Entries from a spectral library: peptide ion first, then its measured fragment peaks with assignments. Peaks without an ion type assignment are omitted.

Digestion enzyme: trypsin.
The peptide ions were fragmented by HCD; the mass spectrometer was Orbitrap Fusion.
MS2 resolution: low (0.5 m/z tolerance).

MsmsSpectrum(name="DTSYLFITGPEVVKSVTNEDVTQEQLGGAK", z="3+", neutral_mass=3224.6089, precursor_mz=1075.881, masses=[129.05, 136.08, 201.15, 286.08, 304.10, 332.14, 439.15, 445.23, 449.18, 467.17, 552.20, 573.36, 580.12, 709.34, 727.28, 830.37, 931.43, 941.43, 952.11, 1030.44, 1114.68, 1143.30, 1193.74, 1250.36, 1323.90, 1380.38, 1489.63, 1490.77, 1675.91], heights=[30, 23, 26, 24, 13, 14, 13, 19, 31, 27, 14, 14, 27, 20, 21, 16, 35, 14, 14, 18, 31, 87, 93, 65, 100, 37, 23, 13, 13], annotation=["y1-H2O", "imm(Y)", "y2-NH3", "b3-H2O", "b3", "y4", "a4", "y5", "b4-H2O", "b4", "a5", "y6", "b5", "b6-H2O", "b6", "y8", "y9", "b8", "y18++", "y10", "y21++", "y22++", "y23++", "y24++", "y25++", "y26++", "y14", "y14 13C", "y16"])
Conf.: 99%